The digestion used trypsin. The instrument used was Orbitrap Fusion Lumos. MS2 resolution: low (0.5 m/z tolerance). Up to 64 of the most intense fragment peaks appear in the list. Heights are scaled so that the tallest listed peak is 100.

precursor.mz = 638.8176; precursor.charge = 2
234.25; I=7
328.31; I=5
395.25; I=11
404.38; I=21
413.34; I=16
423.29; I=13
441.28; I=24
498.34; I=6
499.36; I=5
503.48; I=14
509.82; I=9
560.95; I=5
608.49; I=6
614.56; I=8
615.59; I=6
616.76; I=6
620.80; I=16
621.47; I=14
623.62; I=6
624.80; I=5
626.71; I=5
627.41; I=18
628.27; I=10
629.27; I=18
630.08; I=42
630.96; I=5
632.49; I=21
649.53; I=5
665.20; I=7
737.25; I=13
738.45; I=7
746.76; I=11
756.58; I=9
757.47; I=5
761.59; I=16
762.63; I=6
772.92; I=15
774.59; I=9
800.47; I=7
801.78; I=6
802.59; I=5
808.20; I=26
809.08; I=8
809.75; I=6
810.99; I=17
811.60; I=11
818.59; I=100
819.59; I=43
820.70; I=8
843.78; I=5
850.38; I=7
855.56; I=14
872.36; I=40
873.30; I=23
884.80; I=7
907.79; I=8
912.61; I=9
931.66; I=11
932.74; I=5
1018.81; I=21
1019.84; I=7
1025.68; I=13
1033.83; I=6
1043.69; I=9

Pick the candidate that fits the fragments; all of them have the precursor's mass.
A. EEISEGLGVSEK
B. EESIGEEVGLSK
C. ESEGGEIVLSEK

Answer: B
Per candidate, the matched b and y ions number 4 for A, 12 for B and 2 for C.

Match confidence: 0.99
Labelled peaks: 234.25 y2 | 328.31 b3-H2O | 404.38 y4 | 441.28 b4-H2O | 498.34 b5-H2O | 503.48 y5 | 509.82 y10 2+ | 614.56 y6-H2O | 627.41 b6-H2O | 630.08 p-H2O 2+ | 632.49 y6 | 761.59 y7 | 762.63 y7 M+1 | 774.59 b7 | 800.47 y8-H2O | 818.59 y8 | 819.59 y8 M+1 | 855.56 b8-H2O | 912.61 b9-H2O | 931.66 y9 | 932.74 y9 M+1 | 1018.81 y10 | 1019.84 y10 M+1 | 1025.68 b10-H2O | 1043.69 b10